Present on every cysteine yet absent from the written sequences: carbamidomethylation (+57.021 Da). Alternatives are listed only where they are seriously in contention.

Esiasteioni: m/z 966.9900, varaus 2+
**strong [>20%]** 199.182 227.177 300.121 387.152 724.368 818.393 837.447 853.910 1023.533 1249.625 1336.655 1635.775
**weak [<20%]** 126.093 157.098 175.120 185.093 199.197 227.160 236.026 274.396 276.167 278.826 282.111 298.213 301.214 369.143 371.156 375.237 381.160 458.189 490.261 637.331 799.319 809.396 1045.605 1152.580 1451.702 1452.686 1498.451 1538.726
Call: LLAPSDSPEWLSFDVTGV [99%]
Modified residues: none; Elemental formula: C89H133N19O29; Monoisotopic mass: 1931.9517 Da; Intensity explained: 68%; Bonds covered: 12 of 17; Species: Homo sapiens; Precursor neutral mass: 1931.965 Da; Stretches of unproven order: D14-V18
Fragment ions: 1249.625 = y11, 227.177 = b2, 724.368 = y7, 1336.655 = y12, 199.182 = a2, 837.447 = y8, 1023.533 = y9, 1635.775 = y15, 300.121 = internal PSD, 1152.580 = y10, 1451.702 = y13, 1538.726 = y14, 637.331 = y6, 282.111 = internal PSD-H2O, 490.261 = y5, 298.213 = b3, 157.098 = y2-H2O, 185.093 = internal PS

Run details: The sample material stems from Homo sapiens. Dissociation method: HCD.